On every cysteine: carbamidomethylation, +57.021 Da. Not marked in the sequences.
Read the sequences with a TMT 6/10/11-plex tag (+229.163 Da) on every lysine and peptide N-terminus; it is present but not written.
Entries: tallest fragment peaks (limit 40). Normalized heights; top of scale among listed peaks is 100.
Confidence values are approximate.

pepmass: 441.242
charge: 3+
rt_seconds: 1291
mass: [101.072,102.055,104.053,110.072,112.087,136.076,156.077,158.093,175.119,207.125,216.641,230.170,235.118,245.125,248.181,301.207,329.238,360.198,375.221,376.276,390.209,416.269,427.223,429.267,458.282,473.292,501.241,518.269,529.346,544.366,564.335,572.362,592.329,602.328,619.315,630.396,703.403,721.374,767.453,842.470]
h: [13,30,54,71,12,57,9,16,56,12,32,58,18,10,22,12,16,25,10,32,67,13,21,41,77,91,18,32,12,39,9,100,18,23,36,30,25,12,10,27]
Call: VSGVMTQGASR (confident)
Chemical formula: C51[13C]4H97N16[15N]O18S | Calculated mass: 1320.7023 Da | Share of listed intensity explained: 52% | Protein match: Lactadherin (Mfge8, P70490) | Protein positions: 179-189 | Species: Rattus norvegicus | Order not shown by the fragments: G8-S10
Ions assigned: 101.072 imm. Q, 104.053 imm. M, 112.087 imm. R-NH3, 158.093 y1-NH3, 175.119 y1, 230.170 cleaved tag, 245.125 y2-NH3, 329.238 b1, 390.209 y4, 416.269 b2, 473.292 b3, 501.241 y5-NH3, 518.269 y5, 544.366 a4, 572.362 b4, 619.315 y6, 703.403 b5

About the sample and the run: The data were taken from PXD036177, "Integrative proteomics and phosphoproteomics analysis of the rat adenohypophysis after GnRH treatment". The sample was prepared from Rattus norvegicus. Sample details: material: adenohypophysis; multiplexed conditions: negative control and GnRH (gonadorelin) treated. Protein digestion was performed with trypsin. The spectra come from Q Exactive HF, and fragmentation was by HCD.